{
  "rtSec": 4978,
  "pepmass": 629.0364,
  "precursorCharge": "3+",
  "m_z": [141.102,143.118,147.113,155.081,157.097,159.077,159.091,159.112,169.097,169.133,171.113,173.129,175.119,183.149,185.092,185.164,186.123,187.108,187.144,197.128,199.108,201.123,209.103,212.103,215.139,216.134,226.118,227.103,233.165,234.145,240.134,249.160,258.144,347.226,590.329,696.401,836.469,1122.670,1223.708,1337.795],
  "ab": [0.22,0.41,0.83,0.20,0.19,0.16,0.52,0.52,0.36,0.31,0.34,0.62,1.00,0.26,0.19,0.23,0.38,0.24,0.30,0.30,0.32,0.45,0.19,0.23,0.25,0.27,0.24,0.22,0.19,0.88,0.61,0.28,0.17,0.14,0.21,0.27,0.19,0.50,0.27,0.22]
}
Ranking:
#1 KGTVYLTPYRVIFLSK (firm, 99%)
Error: +0.0 ppm; Explained intensity: 36%; Backbone bonds with an ion: 8 of 15; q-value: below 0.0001; Protein match: WW domain binding protein 2 (WBP2, F7AXK1); Taxon: Equus caballus; Residues the ladder does not order: K1-G2, T3-L6, P8-R10, V11-I12
Peaks accounted for:
147.113  y1
169.097  b2-NH3
186.123  b2
216.134  y2-H2O
234.145  y2
240.134  int(GTV-H2O)
258.144  int(GTV)
347.226  y3
590.329  b10 2+
696.401  b12 2+
1122.670  y9
1223.708  y10

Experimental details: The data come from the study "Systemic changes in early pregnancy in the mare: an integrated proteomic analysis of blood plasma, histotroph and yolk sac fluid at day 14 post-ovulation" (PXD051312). Origin (species): Equus caballus. The study examines systemic proteome changes in early equine pregnancy by comparing blood plasma from pregnant and non-pregnant Thoroughbred mares at day 14 after ovulation. Plasma results were aligned with proteomes of uterine fluid (histotroph) and conceptus yolk sac fluid from 14-day pregnant mares. Proteins were digested with trypsin. Ions fragmented via HCD.